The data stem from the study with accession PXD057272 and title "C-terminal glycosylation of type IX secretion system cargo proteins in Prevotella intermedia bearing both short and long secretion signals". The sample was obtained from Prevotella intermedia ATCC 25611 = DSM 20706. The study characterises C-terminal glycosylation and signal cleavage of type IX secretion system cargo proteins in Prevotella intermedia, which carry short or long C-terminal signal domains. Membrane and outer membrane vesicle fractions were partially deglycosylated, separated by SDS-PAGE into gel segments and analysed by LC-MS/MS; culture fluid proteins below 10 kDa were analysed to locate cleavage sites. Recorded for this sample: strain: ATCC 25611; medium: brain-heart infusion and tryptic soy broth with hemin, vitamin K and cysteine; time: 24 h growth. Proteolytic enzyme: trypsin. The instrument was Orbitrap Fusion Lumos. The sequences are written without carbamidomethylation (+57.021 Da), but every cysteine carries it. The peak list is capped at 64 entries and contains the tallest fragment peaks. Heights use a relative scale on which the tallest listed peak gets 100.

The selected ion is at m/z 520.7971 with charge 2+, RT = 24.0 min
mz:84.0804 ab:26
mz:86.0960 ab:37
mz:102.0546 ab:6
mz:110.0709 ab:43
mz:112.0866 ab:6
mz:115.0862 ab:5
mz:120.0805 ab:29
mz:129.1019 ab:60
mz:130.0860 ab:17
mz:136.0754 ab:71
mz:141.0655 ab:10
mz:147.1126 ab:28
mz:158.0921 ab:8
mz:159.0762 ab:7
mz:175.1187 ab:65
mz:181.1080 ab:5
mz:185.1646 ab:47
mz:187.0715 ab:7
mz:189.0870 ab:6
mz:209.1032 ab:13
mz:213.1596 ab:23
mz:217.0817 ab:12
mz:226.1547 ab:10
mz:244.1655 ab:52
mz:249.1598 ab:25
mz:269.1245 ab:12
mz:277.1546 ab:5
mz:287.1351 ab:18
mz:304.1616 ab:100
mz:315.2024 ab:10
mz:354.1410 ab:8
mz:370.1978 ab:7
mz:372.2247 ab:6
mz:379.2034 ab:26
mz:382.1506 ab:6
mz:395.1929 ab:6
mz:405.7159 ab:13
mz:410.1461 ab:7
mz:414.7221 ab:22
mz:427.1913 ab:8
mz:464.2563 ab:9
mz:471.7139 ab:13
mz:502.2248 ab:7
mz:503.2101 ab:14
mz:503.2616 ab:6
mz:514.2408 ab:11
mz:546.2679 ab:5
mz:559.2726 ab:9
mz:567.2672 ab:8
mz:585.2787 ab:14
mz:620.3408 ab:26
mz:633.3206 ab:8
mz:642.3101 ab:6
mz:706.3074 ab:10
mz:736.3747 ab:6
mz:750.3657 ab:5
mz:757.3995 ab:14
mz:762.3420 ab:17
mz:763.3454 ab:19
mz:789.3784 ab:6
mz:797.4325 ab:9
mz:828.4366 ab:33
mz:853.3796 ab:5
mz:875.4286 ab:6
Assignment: LVAHTFGAPK - secure
Mods: none
Elemental formula: C49H77N13O12
Error: -1.7 ppm
Intensity explained: 48%
Cleavages seen: 8 of 9
Protein: DNA repair protein RadA (radA, A0A0T7ANK4)
Protein positions: 50-59
Species: Prevotella intermedia
Order not fixed by the main ion series: T5-F6
Fragment annotation: {"y1": 147.1126, "y2": 244.1655, "y3": 315.2024, "y4": 372.2247, "y6": 620.3408, "y7": 757.3995, "y7(2+)": 379.2034, "y8": 828.4366, "y8(2+)": 414.7221, "y9(2+)": 464.2563, "b2": 213.1596, "b8": 797.4325, "y1-H2O": 129.1019, "y1-NH3": 130.0860, "y2-H2O": 226.1547, "y7-H2O(2+)": 370.1978, "y8-H2O(2+)": 405.7159, "a2": 185.1646, "imm(K-NH3)": 84.0804, "imm(L/I)": 86.0960, "imm(H)": 110.0709, "imm(F)": 120.0805}